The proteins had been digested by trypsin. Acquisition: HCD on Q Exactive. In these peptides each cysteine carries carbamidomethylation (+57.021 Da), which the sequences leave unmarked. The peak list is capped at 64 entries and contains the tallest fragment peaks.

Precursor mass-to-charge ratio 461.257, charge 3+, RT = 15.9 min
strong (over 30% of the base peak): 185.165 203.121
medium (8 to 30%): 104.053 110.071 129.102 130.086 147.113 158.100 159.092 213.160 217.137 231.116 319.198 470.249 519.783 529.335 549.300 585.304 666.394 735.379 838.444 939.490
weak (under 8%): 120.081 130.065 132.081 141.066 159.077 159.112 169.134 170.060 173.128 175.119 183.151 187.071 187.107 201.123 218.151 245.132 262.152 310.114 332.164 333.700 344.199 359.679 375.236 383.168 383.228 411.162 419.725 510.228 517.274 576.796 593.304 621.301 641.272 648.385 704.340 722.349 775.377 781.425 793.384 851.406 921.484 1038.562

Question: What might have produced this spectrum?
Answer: VIMVTGDHPITAK 99%

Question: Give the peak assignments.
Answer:
- imm M, 104.053
- imm H, 110.071
- y1-H2O, 129.102
- y1-NH3, 130.086
- TG-H2O internal, 141.066
- y1, 147.113
- TG internal, 159.077
- a2, 185.165
- y2-NH3, 201.123
- MV-CO internal, 203.121
- b2, 213.160
- IM-CO internal, 217.137
- y2, 218.151
- MV internal, 231.116
- IM internal, 245.132
- GDH internal, 310.114
- y3, 319.198
- MVT internal, 332.164
- y6^2+, 333.700
- b3, 344.199
- PITA internal, 383.228
- TGDH internal, 411.162
- y8^2+, 419.725
- y9^2+, 470.249
- y10^2+, 519.783
- y5, 529.335
- y11^2+, 585.304
- y6-H2O, 648.385
- y6, 666.394
- y7, 781.425
- y8, 838.444
- y9-H2O, 921.484
- y9, 939.490
- y10, 1038.562

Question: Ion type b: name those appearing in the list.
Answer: b2 and b3.

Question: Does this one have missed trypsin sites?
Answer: No.